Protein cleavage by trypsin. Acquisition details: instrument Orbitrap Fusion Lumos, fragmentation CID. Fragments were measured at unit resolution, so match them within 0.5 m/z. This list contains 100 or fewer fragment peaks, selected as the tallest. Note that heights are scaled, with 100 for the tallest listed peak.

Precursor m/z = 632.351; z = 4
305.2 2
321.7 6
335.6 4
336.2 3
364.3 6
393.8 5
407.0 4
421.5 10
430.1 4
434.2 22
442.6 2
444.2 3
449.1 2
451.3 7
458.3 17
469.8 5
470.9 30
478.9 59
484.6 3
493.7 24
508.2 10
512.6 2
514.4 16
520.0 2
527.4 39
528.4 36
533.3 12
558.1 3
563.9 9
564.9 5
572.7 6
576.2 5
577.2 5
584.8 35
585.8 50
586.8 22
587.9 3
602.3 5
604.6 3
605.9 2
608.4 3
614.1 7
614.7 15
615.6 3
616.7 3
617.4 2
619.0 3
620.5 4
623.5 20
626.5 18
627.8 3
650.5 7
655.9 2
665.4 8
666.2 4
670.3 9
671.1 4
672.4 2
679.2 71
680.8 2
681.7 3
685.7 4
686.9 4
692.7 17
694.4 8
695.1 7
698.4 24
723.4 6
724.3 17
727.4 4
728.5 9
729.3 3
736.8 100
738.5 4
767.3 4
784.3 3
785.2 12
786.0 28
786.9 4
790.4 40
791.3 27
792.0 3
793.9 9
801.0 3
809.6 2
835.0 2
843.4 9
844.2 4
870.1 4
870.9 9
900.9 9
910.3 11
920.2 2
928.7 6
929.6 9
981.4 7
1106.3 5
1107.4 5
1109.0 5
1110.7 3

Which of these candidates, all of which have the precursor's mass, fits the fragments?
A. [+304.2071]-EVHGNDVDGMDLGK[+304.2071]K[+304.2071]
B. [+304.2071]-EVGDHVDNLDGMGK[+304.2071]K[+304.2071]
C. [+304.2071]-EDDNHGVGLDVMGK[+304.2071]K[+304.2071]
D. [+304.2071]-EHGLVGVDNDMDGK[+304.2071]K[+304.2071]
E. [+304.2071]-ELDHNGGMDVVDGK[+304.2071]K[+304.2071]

A; [+304.2071]-EVHGNDVDGMDLGK[+304.2071]K[+304.2071].

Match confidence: 0.99
Fragment annotation: 736.8 is y8^2 | 679.2 is y7^2 | 478.9 is b6^2 | 585.8 is b8^2 | 527.4 is y4^2 | 584.8 is y5^2 | 470.9 is y3^2 | 786.0 is y9^2 | 698.4 is y14^3 | 434.2 is b1 | 614.7 is b9^2 | 785.2 is b12-H2O^2 | 533.3 is b2 | 421.5 is b5^2 | 900.9 is y11^2 | 728.5 is b11-H2O^2 | 670.3 is b3 | 843.4 is y10^2 | 793.9 is b12^2 | 665.4 is y13^3 | 451.3 is y1 | 671.1 is b3 isotope | 727.4 is b4